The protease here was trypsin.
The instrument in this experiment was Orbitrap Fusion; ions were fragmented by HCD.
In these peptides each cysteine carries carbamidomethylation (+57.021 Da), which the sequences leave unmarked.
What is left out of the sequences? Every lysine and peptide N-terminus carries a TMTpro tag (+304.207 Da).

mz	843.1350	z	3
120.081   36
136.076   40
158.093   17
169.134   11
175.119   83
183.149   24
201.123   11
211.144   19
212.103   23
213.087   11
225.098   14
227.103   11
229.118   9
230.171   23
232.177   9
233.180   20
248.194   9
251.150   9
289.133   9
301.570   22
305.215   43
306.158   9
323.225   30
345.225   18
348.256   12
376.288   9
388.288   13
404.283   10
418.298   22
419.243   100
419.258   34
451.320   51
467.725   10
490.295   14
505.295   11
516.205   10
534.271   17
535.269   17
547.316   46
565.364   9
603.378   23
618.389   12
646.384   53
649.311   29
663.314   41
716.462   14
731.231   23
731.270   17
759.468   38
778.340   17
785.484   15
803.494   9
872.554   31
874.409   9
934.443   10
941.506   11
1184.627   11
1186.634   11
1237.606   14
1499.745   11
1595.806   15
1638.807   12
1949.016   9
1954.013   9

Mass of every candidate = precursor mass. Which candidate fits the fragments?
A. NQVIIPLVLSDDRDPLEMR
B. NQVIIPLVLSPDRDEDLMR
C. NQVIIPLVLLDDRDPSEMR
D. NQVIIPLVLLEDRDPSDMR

Choose B, NQVIIPLVLSPDRDEDLMR.

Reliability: 99%
Peak annotations: 158.093 [y1-NH3], 175.119 [y1], 183.149 [int IP-CO], 201.123 [int LS], 211.144 [int IP], 213.087 [int PD], 229.118 [int DL], 289.133 [y2-NH3], 305.215 [cleaved tag], 306.158 [y2], 419.243 [y3], 419.258 [b1], 467.725 [y7(2+)], 516.205 [int DRDE], 534.271 [y4], 547.316 [b2], 618.389 [a3], 646.384 [b3], 663.314 [y5], 759.468 [b4], 778.340 [y6], 872.554 [b5], 934.443 [y7], 941.506 [y16(2+)], 1638.807 [y14-NH3]